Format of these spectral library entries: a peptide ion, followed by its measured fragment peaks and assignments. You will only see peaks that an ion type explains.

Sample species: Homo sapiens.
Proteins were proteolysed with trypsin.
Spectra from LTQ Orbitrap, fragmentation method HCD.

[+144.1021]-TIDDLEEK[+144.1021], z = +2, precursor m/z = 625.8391
145.109 35 cleaved tag
218.162 19 a1
246.157 13 b1
274.188 5 y1-NH3
291.214 100 y1
359.240 4 b2
402.246 65 y2-H2O
420.256 41 y2
474.268 54 b3
531.289 14 y3-H2O
532.269 6 y3-NH3
549.300 14 y3
589.294 42 b4
616.834 12 parent-H2O^2
645.356 9 y4-NH3
662.384 42 y4
702.378 8 b5
777.410 22 y5
831.426 5 b6
892.438 7 y6
1005.522 5 y7
Posterior probability: 99%